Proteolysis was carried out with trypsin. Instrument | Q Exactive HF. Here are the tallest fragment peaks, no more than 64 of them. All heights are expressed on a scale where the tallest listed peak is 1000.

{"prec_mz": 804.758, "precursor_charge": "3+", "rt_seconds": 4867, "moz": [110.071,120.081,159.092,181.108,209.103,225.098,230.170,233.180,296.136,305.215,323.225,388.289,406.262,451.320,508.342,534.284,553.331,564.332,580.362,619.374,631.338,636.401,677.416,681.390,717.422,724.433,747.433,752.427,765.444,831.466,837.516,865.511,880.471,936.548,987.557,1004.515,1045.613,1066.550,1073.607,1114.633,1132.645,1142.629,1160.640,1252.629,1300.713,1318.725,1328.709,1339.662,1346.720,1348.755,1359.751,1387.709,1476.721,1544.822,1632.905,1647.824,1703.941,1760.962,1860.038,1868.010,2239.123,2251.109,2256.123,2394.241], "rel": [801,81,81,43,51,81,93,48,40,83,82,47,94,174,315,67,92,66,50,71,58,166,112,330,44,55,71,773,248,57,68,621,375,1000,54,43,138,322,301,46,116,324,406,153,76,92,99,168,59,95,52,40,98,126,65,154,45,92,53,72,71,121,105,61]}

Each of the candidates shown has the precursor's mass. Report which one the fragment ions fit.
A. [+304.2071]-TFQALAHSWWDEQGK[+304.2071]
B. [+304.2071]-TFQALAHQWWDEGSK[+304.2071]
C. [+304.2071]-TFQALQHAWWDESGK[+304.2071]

Answer: A

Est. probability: 0.99
Marked peaks:
451.320 → y1 +K[+304.2071]
508.342 → y2 +G
636.401 → y3 +Q
765.444 → y4 +E
880.471 → y5 +D
1066.550 → y6 +W
1252.629 → y7 +W
1339.662 → y8 +S
1476.721 → y9 +H
406.262 → b1 +[+304.2071]-T
553.331 → b2 +F
681.390 → b3 +Q
752.427 → b4 +A
865.511 → b5 +L
936.548 → b6 +A
1073.607 → b7 +H
1160.640 → b8 +S
1346.720 → b9 +W
1647.824 → b11 +WD
619.374 → y3-NH3
747.433 → y4-H2O
1142.629 → b8-H2O
1328.709 → b9-H2O
724.433 → a4
837.516 → a5
1045.613 → a7
1132.645 → a8
1318.725 → a9
181.108 → internal AH-CO
209.103 → internal AH
225.098 → internal HS
296.136 → internal AHS
110.071 → imm. H
120.081 → imm. F
159.092 → imm. W
305.215 → cleaved tag